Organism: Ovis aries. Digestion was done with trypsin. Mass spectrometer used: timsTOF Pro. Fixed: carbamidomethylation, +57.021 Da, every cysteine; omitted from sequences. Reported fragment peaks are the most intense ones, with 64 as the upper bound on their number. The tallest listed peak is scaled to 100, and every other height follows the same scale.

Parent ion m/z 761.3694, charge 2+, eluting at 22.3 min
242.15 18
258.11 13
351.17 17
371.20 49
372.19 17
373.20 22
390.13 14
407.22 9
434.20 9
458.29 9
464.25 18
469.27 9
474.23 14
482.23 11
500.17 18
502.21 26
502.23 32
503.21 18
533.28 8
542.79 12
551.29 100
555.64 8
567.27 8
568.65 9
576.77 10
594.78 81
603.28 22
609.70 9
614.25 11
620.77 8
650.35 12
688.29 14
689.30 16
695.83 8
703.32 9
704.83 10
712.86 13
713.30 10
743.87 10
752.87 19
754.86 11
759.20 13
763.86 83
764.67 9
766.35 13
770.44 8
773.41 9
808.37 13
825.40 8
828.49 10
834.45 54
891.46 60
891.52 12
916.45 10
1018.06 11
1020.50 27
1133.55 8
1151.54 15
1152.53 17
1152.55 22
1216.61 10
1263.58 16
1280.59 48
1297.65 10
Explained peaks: b2+ 242.15, QE internal 258.11, y3+ 351.17, b3+ 371.20, EME internal 390.13, y4+ 464.25, a4+ 474.23, b4+ 502.23, y5-H2O+ 533.28, y5+ 551.29, y11-H2O++ 567.27, b5-NH3+ 614.25, y6+ 650.35, b6+ 688.29, y13-H2O++ 695.83, y13++ 704.83, y8-CH4SO+ 770.44, y8+ 834.45, y9+ 891.46, y10+ 1020.50, y11-H2O+ 1133.55, y11+ 1151.54, y12-NH3+ 1263.58, y12+ 1280.59
Suggested sequence: LQEMEGPSVSIM(ox)GK
Estimated probability: 0.99
Modifications: oxidation on M12
Elemental formula: C63H108N16O23S2
Theoretical neutral mass: 1520.7215 Da
Backbone bonds with an ion: 10 of 13
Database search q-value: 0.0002
Protein: Collagen type XIV alpha 1 chain (COL14A1, A0AC11D2D4)
Precursor neutral mass: 1520.724 Da
Order not shown by the fragments: P7-S8, M12-K14